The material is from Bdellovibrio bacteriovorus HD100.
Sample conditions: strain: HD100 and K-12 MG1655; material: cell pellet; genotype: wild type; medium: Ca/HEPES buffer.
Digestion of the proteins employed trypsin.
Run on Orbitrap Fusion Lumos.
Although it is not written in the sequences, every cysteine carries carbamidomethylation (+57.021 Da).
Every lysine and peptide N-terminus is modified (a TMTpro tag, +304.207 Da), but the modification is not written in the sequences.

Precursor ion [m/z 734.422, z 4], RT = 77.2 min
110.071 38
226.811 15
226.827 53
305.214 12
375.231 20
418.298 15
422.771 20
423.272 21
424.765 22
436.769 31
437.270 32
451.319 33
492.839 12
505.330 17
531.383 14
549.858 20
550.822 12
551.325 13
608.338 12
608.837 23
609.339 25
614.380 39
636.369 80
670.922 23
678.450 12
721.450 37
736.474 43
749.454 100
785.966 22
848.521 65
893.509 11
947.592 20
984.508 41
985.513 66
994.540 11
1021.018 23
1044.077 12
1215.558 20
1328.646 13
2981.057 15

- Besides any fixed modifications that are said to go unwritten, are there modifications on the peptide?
  No reportable modification.

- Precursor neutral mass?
  2933.659 Da, from (m/z − 1.00728) × 4.

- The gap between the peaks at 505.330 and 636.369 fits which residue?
  A difference of 131.039 is observed; it matches methionine (M), residue mass 131.040.

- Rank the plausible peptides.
  TVMIVVSDSQETIENTKK 0.99

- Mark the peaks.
  451.319 y1, 492.839 y3²⁺, 549.858 y4²⁺, 614.380 y5²⁺, 670.922 y6²⁺, 721.450 y7²⁺, 785.966 y8²⁺, 893.509 y10²⁺, 994.540 y12²⁺, 1044.077 y13²⁺, 608.338 y16⁴⁺, 505.330 b2, 636.369 b3, 749.454 b4, 848.521 b5, 947.592 b6, 305.214 intact tag